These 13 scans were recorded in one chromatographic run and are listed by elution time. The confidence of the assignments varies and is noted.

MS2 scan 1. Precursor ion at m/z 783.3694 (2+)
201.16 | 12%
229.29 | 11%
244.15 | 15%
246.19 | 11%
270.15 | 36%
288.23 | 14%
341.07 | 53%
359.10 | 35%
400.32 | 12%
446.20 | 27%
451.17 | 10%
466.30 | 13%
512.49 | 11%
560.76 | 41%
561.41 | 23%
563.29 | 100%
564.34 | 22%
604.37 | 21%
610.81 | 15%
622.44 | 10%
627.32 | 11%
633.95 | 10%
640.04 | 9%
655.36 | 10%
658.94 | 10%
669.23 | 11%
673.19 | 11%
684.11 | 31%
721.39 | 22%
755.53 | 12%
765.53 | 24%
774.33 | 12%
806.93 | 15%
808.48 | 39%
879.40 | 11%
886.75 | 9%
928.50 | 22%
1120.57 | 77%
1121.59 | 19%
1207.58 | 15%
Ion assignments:
| m/z | ion |
|---|---|
| 201.16 | b2 |
| 270.15 | b3-H2O |
| 288.23 | b3 |
| 341.07 | b4-H2O |
| 359.10 | b4 |
| 446.20 | b5 |
| 466.30 | y4 |
| 512.49 | y11++ |
| 560.76 | y12++ |
| 563.29 | y5 |
| 564.34 | y5 13C |
| 604.37 | y13++ |
| 640.04 | y14++ |
| 669.23 | b8-H2O |
| 721.39 | y7 |
| 774.33 | prec-H2O++ |
| 808.48 | y8 |
| 879.40 | y9 |
| 1120.57 | y12 |
| 1121.59 | y12 13C |
| 1207.58 | y13 |
Candidate: [+27.9949]-TASASPSGASSAPPGHR
Confidence in the match: 90%
Alternative assignments: nothing close
Mods: formylation on the N-terminus | Monoisotopic mass: 1564.7230 Da | Source protein: histidine kinase (KEC54_15900, A0A1P8QT96) | Precursor neutral mass: 1564.724 Da

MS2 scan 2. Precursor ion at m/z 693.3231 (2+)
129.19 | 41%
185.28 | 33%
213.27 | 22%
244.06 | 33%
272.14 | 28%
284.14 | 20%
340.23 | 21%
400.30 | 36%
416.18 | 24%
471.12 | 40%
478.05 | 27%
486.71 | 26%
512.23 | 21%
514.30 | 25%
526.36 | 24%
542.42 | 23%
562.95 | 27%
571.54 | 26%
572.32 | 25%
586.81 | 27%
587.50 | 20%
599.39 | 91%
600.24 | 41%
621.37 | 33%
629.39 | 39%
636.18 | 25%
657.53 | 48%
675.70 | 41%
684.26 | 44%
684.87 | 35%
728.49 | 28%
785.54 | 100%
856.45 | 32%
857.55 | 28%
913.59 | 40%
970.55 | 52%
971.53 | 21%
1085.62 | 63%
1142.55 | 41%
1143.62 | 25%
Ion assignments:
| m/z | ion |
|---|---|
| 244.06 | b3 |
| 272.14 | y2 |
| 284.14 | b4-NH3 |
| 400.30 | y4 |
| 416.18 | b5 |
| 471.12 | y5 |
| 512.23 | b7-H2O |
| 542.42 | y6 |
| 562.95 | y14-H2O++ |
| 599.39 | y7 |
| 600.24 | y7 13C |
| 621.37 | y15++ |
| 636.18 | b16++ |
| 684.26 | prec-H2O++ |
| 728.49 | y8 |
| 785.54 | y9 |
| 856.45 | y10 |
| 913.59 | y11 |
| 970.55 | y12 |
| 971.53 | y12 13C |
| 1085.62 | y13 |
| 1142.55 | y14 |
| 1143.62 | y14 13C |
Candidate: SGVGN[+0.9840]GGAGEGAAGARP
Confidence in the match: 98%
Alternative assignments: nothing close
Mods: deamidation on N5 | Monoisotopic mass: 1384.6331 Da | Source protein: Putative pH adaptation potassium efflux system component (PhaD) (TK0001_0685, A0A2N9AIU7) | Precursor neutral mass: 1384.632 Da

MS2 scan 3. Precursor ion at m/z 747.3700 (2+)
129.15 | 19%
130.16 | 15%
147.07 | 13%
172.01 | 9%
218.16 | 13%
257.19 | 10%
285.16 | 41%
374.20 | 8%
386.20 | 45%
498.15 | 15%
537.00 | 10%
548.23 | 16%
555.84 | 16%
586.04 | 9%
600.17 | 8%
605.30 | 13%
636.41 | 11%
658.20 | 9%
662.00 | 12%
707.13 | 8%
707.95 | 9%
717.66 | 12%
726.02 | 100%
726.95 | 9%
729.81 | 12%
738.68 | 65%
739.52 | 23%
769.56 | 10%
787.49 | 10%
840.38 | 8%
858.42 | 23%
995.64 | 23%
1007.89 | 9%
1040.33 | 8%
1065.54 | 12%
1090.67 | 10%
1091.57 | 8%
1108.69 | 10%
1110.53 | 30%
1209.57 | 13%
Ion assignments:
| m/z | ion |
|---|---|
| 129.15 | y1-H2O |
| 147.07 | y1 |
| 172.01 | b2 |
| 218.16 | y2 |
| 257.19 | a3 |
| 285.16 | b3 |
| 386.20 | y4 |
| 555.84 | y11++ |
| 605.30 | y12++ |
| 636.41 | b6 |
| 662.00 | y13++ |
| 738.68 | prec-H2O++ |
| 787.49 | y8 |
| 840.38 | y9-H2O |
| 858.42 | y9 |
| 995.64 | y10 |
| 1110.53 | y11 |
| 1209.57 | y12 |
Candidate: [+43.0058]-GALVDHAENGTPAAK
Confidence in the match: 80%
Alternative assignments: nothing close
Precursor neutral mass: 1492.725 Da

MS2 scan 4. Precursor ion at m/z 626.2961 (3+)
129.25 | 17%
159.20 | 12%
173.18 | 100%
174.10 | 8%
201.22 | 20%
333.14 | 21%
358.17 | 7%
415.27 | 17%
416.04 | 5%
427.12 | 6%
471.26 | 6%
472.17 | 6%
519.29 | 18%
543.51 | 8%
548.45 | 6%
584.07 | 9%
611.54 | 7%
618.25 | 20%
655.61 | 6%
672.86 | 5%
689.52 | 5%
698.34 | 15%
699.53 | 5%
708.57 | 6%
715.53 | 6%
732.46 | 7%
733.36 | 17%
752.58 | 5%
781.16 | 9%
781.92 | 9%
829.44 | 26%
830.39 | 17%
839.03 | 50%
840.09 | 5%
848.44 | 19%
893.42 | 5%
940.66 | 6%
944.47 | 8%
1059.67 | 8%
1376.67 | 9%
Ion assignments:
| m/z | ion |
|---|---|
| 129.25 | y1-H2O |
| 159.20 | immonium W |
| 173.18 | a2 |
| 201.22 | b2 |
| 333.14 | y2 |
| 415.27 | y7++ |
| 519.29 | y4 |
| 618.25 | y5 |
| 655.61 | b7 |
| 708.57 | b14++ |
| 732.46 | y6 |
| 781.16 | y14++ |
| 829.44 | y7 |
| 830.39 | y7 13C |
| 839.03 | y15++ |
| 944.47 | y8 |
| 1059.67 | y9 |
| 1376.67 | y12 |
Candidate: SLDGKGPYDDPNVGEWK
Confidence in the match: 99%
Alternative assignments: nothing close
Mods: none | Monoisotopic mass: 1875.8639 Da | Precursor neutral mass: 1875.866 Da | Peptide ends: one end was not made by the enzyme

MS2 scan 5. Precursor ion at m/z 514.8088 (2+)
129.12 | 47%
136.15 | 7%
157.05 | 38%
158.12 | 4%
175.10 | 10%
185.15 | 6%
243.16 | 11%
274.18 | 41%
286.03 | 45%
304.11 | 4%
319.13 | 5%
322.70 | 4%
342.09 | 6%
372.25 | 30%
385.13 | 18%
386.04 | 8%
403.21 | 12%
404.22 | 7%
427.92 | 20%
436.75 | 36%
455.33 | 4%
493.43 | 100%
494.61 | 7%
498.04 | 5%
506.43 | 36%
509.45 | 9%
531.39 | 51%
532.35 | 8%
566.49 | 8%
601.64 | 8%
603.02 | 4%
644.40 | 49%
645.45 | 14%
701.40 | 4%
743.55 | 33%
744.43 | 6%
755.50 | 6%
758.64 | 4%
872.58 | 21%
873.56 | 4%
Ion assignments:
| m/z | ion |
|---|---|
| 129.12 | a1 |
| 157.05 | b1 |
| 175.10 | y1 |
| 274.18 | y2 |
| 286.03 | b2 |
| 322.70 | y5++ |
| 372.25 | y6++ |
| 385.13 | b3 |
| 403.21 | y3 |
| 427.92 | b7++ or y7-H2O++ |
| 436.75 | y7++ |
| 531.39 | y4 |
| 532.35 | y4 13C |
| 644.40 | y5 |
| 645.45 | y5 13C |
| 743.55 | y6 |
| 744.43 | y6 13C |
| 755.50 | b6 |
| 872.58 | y7 |
| 873.56 | y7 13C |
Candidate: [+43.0058]-IEVIKEVR
Confidence in the match: 90%
Alternative assignments: nothing close
Mods: carbamylation on the N-terminus | Monoisotopic mass: 1027.6026 Da | Source protein: Large ribosomal subunit protein bL12 (rplL, A9W8N7) | Precursor neutral mass: 1027.603 Da

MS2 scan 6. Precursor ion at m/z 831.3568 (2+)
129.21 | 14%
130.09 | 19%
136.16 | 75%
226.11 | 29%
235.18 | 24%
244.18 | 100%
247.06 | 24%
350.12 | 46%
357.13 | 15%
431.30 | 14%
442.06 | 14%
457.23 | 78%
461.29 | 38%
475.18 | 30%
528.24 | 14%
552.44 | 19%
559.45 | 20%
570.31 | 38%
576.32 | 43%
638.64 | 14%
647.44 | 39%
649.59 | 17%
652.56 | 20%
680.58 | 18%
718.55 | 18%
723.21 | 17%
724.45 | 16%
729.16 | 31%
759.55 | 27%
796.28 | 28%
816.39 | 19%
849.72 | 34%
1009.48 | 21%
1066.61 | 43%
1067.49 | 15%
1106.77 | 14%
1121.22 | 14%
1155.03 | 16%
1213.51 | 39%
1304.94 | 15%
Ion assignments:
| m/z | ion |
|---|---|
| 136.16 | immonium Y |
| 350.12 | b3 |
| 431.30 | b4-H2O |
| 461.29 | y4 |
| 559.45 | y5-NH3 |
| 576.32 | y5 |
| 647.44 | y6 |
| 718.55 | y7 |
| 796.28 | y14++ or b7-NH3 |
| 849.72 | y8 |
| 1009.48 | y9 |
| 1066.61 | y10 |
| 1067.49 | y10 13C |
| 1213.51 | y11 |
Candidate: ADYVFGC[+57.0215]MAAN[+0.9840]GQTR
Confidence in the match: 98%
Alternative assignments: nothing close
Mods: carbamidomethylation on C7 and deamidation on N11 | Monoisotopic mass: 1660.6974 Da | Precursor neutral mass: 1660.699 Da

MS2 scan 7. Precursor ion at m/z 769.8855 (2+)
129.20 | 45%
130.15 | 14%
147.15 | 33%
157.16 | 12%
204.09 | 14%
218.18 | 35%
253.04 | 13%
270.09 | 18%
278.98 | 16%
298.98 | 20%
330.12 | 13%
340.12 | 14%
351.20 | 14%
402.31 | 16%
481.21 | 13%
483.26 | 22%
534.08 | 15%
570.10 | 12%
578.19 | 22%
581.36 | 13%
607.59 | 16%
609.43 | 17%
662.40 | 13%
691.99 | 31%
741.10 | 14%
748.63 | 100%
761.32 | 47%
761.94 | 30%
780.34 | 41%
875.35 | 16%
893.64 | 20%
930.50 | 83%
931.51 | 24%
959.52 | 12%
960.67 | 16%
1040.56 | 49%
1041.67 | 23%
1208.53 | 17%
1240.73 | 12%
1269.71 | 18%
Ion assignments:
| m/z | ion |
|---|---|
| 129.20 | a1 |
| 147.15 | y1 |
| 157.16 | b1 |
| 218.18 | y2 |
| 270.09 | b2 |
| 402.31 | y4 |
| 581.36 | a5 |
| 609.43 | b5 |
| 691.99 | y13++ |
| 761.32 | prec-H2O++ |
| 930.50 | y9 |
| 931.51 | y9 13C |
| 1208.53 | b11 |
| 1269.71 | y12 |
Candidate: [+43.0058]-LLSDHPAC[+57.0215]AEALAK
Confidence in the match: 85%
Alternative assignments: nothing close
Mods: carbamylation on the N-terminus and carbamidomethylation on C8 | Monoisotopic mass: 1537.7559 Da | Source protein: 4-hydroxy-3-methylbut-2-en-1-yl diphosphate synthase (flavodoxin) (ispG, A0A2N9AUL0) | Precursor neutral mass: 1537.756 Da

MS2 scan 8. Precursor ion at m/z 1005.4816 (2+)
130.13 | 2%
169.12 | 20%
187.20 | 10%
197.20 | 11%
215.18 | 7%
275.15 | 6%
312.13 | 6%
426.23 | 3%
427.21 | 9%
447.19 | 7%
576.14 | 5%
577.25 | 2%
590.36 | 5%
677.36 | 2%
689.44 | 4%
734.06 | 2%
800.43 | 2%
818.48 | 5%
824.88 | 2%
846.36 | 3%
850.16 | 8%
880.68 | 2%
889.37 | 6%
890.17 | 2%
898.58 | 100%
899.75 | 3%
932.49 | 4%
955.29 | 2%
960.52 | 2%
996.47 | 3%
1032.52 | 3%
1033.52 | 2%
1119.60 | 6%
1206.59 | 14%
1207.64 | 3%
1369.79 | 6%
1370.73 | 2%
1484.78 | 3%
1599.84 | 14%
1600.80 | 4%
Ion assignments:
| m/z | ion |
|---|---|
| 130.13 | y1-NH3 |
| 187.20 | a2 |
| 197.20 | b2-H2O |
| 215.18 | b2 |
| 275.15 | y3 |
| 312.13 | b3 |
| 447.19 | y5 |
| 576.14 | y6 |
| 577.25 | y6 13C |
| 689.44 | y7 |
| 818.48 | y8 |
| 850.16 | y16++ |
| 898.58 | y17++ |
| 955.29 | y18++ |
| 960.52 | b9-H2O |
| 996.47 | prec-H2O++ |
| 1032.52 | y10 |
| 1033.52 | y10 13C |
| 1119.60 | y11 |
| 1206.59 | y12 |
| 1207.64 | y12 13C |
| 1369.79 | y13 |
| 1370.73 | y13 13C |
| 1484.78 | y14 |
| 1599.84 | y15 |
| 1600.80 | y15 13C |
Candidate: TLPVN[+0.9840]DYSSTIELEGDGAK
Confidence in the match: 98%
Alternative assignments: nothing close
Mods: deamidation on N5 | Monoisotopic mass: 2008.9477 Da | Precursor neutral mass: 2008.949 Da

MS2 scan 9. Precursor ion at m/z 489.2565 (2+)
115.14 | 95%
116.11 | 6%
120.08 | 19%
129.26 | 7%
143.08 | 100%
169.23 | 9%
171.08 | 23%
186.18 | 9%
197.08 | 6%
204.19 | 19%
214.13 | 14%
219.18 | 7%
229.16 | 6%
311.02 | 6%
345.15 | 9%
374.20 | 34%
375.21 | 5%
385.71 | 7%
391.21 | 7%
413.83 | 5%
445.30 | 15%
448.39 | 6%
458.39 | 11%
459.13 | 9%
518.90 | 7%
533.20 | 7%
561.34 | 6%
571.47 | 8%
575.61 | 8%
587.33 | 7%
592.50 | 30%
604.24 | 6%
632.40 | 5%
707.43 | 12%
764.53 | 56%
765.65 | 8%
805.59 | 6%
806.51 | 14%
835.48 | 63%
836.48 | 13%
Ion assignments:
| m/z | ion |
|---|---|
| 115.14 | a1 |
| 120.08 | immonium F |
| 129.26 | y1-H2O |
| 143.08 | b1 |
| 186.18 | a2 or y2-H2O |
| 204.19 | y2 |
| 214.13 | b2 |
| 374.20 | y4 |
| 375.21 | y4 13C |
| 445.30 | y5 |
| 533.20 | b5 |
| 587.33 | b6-NH3 |
| 592.50 | y6 |
| 604.24 | b6 |
| 707.43 | y7 |
| 764.53 | y8 |
| 765.65 | y8 13C |
| 835.48 | y9 |
| 836.48 | y9 13C |
Candidate: [+43.0058]-VAGDFAGIGK
Confidence in the match: 80%
Alternative assignments: nothing close
Precursor neutral mass: 976.498 Da

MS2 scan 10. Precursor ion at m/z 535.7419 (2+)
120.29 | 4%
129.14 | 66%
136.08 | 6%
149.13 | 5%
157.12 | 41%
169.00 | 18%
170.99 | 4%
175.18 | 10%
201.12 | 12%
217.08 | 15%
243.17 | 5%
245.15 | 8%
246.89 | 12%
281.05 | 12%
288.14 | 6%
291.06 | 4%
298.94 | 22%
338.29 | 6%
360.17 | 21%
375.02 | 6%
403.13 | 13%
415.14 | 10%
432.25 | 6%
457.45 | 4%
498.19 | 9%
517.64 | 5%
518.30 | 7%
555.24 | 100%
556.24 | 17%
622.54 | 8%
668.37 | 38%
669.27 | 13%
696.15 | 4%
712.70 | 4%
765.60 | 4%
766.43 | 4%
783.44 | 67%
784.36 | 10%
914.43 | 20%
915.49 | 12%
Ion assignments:
| m/z | ion |
|---|---|
| 129.14 | a1 |
| 136.08 | immonium Y |
| 157.12 | b1 |
| 175.18 | y1 |
| 288.14 | b2 |
| 338.29 | y2 |
| 403.13 | b3 |
| 498.19 | y3 |
| 555.24 | y4 |
| 556.24 | y4 13C |
| 668.37 | y5 |
| 669.27 | y5 13C |
| 766.43 | y6-NH3 |
| 783.44 | y6 |
| 784.36 | y6 13C |
| 914.43 | y7 |
| 915.49 | y7 13C |
Candidate: [+43.0058]-LMDLGC[+57.0215]YR
Confidence in the match: 90%
Alternative assignments: nothing close
Mods: carbamylation on the N-terminus and carbamidomethylation on C6 | Monoisotopic mass: 1069.4685 Da | Source protein: Small ribosomal subunit protein uS13 (rpsM, A9W4R8) | Precursor neutral mass: 1069.469 Da

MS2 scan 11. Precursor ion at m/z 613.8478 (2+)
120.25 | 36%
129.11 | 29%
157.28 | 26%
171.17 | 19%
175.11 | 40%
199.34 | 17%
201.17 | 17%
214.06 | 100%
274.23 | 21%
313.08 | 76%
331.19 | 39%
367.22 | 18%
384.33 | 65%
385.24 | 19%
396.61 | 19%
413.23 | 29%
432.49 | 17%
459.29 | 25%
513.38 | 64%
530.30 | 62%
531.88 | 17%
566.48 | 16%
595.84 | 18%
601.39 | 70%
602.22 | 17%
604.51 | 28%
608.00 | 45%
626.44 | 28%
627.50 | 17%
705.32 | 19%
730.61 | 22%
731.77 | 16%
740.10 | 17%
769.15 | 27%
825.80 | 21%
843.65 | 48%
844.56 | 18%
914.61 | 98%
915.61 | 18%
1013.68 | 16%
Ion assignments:
| m/z | ion |
|---|---|
| 175.11 | y1 |
| 214.06 | b2 |
| 274.23 | y2 |
| 313.08 | b3 |
| 331.19 | y3 |
| 384.33 | b4 |
| 385.24 | b4 13C |
| 459.29 | y4 |
| 513.38 | b5 |
| 530.30 | y5 |
| 601.39 | y6 |
| 602.22 | y6 13C |
| 626.44 | b6 |
| 843.65 | y8 |
| 844.56 | y8 13C |
| 914.61 | y9 |
| 915.61 | y9 13C |
| 1013.68 | y10 |
Candidate: [+43.0058]-AVVAELAAQGVR
Confidence in the match: 90%
Alternative assignments: nothing close
Mods: carbamylation on the N-terminus | Monoisotopic mass: 1225.6779 Da | Precursor neutral mass: 1225.681 Da

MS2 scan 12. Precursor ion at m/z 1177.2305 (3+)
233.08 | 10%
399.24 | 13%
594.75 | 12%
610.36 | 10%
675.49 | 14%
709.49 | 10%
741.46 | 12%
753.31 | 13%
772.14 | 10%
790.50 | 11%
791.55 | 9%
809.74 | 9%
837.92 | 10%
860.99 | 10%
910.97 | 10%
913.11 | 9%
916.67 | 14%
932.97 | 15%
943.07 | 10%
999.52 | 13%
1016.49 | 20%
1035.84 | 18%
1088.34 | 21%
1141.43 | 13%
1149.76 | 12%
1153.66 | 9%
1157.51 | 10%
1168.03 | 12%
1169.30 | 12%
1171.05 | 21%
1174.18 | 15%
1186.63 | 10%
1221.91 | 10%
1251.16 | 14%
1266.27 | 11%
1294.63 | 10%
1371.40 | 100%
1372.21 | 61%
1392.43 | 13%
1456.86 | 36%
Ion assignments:
| m/z | ion |
|---|---|
| 233.08 | a2 |
| 675.49 | b6 |
| 999.52 | b9 |
| 1035.84 | y17++ |
| 1171.05 | prec-H2O+++ |
| 1371.40 | y23++ |
Candidate: LFEDIGLPNMSIENDRFMLC[+57.0215]GSPEMIKDTR picked at isotope +1
Confidence in the match: 25%
Alternative assignments: nothing close
Precursor neutral mass: 3528.670 Da (M+1 peak)

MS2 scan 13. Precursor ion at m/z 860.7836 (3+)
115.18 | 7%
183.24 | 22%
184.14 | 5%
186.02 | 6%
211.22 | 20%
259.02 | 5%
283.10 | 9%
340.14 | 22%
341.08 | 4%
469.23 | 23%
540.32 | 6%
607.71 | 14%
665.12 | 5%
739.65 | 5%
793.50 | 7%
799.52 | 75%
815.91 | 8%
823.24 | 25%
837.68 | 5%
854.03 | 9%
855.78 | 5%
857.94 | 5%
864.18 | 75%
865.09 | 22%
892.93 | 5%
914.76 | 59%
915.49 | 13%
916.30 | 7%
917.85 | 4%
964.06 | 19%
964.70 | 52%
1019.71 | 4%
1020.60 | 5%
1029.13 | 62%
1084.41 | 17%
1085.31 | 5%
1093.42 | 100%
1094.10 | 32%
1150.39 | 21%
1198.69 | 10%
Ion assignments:
| m/z | ion |
|---|---|
| 115.18 | b1 |
| 186.02 | b2 |
| 259.02 | y4++ |
| 283.10 | b3 |
| 607.71 | y10++ |
| 665.12 | y11++ |
| 799.52 | y21+++ |
| 815.91 | y14++ |
| 823.24 | y22+++ |
| 864.18 | y15++ |
| 914.76 | y16++ |
| 964.06 | y17++ |
| 1019.71 | y18-H2O++ |
| 1084.41 | y19-H2O++ or y19-NH3++ |
| 1093.42 | y19++ |
Candidate: [+43.0058]-AAPIEEVTPGMIDREIEAVELVR
Confidence in the match: 60%
Alternative assignments: nothing close
Precursor neutral mass: 2579.329 Da

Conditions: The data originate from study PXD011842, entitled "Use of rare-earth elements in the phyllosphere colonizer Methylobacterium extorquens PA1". The sample derives from Methylorubrum extorquens PA1. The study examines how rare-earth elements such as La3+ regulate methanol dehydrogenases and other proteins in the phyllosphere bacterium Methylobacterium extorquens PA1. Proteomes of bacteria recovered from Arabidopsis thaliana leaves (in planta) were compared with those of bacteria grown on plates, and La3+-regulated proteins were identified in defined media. Recorded for this sample: strain: PA1; material: bacterial cells. The digest was prepared with trypsin. Setup: Orbitrap Fusion, HCD. Fragment tolerance: 0.5 m/z.